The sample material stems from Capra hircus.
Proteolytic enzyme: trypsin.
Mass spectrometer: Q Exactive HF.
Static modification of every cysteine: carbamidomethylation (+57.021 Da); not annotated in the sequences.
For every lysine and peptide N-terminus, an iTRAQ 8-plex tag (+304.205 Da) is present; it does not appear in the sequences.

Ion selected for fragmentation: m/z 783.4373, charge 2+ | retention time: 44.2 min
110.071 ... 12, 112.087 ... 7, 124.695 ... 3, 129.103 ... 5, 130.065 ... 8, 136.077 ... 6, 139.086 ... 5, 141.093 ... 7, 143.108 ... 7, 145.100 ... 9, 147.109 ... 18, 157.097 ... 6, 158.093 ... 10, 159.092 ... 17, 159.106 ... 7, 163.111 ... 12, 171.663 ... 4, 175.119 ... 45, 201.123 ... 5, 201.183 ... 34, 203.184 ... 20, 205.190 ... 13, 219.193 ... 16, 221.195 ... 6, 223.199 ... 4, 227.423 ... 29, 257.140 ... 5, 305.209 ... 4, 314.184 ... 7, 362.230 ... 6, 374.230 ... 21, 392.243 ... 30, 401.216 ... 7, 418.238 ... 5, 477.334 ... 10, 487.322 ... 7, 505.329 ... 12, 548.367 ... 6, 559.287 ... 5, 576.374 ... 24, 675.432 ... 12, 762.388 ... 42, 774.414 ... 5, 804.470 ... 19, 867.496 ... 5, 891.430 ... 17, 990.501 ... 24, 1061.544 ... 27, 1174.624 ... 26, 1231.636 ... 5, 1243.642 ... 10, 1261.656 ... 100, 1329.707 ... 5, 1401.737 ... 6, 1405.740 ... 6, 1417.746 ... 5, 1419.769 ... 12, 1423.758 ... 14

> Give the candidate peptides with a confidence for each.
SLAVEWASSGVR
Chance of being right: 0.90
Other candidates: n/a

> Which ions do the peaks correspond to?
- 175.12: y1
- 762.39: y7
- 392.24: b1
- 1061.54: y10
- 1174.62: y11
- 576.37: b3
- 990.50: y9
- 804.47: b5
- 159.09: imm(W)
- 891.43: y8
- 675.43: b4
- 505.33: b2
- 158.09: y1-NH3
- 477.33: a2
- 112.09: imm(R-NH3)
- 401.22: y4-NH3
- 487.32: b2-H2O
- 314.18: y3-NH3
- 548.37: a3
- 157.10: int(GV)
- 129.10: int(GV-CO)
- 418.24: y4
- 559.29: y6-NH3

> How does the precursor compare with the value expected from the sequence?
Calculated m/z 783.4331 implies an error of +5.4 ppm.

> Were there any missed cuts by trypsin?
No site was missed.